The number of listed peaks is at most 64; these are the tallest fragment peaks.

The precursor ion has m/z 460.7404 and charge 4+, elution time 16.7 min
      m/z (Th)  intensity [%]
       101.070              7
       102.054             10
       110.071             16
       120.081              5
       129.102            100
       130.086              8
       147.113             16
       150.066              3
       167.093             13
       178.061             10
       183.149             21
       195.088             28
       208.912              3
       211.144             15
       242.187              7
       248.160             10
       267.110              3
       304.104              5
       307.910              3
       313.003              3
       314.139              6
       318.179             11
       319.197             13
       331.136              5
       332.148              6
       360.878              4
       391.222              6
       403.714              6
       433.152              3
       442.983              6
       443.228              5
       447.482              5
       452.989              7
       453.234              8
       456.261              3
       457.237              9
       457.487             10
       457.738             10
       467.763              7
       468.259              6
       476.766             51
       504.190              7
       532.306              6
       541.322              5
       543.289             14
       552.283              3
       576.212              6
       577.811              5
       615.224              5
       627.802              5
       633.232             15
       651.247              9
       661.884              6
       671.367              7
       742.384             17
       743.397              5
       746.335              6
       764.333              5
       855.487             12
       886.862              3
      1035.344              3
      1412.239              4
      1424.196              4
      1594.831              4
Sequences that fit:
1) [Carbamyl]-HHEAEIKPLAQSHATK | 0.99
Formula: C79H126N26O25 | Calculated mass: 1838.9387 Da | Cleavages seen: 9 of 15 | Organism: Homo sapiens | Neutral mass: 1838.932 Da | Residues whose order the peaks leave open: H1-A4, E5-I6, P8-L9, A10-Q11
Peak annotations: 147.113 y1 | 248.160 y2 | 319.197 y3 | 456.261 y4 | 543.289 y5 | 742.384 y7 | 476.766 y9++ | 318.179 y9+++ | 360.878 y10+++ | 661.884 y12++ | 129.102 y1-H2O | 130.086 y1-NH3 | 467.763 y9-H2O++ | 468.259 y9-NH3++ | 532.306 y10-NH3++ | 101.070 immonium Q | 102.054 immonium E | 110.071 immonium H

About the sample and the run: The sample originates from Homo sapiens. The fragments were produced by HCD.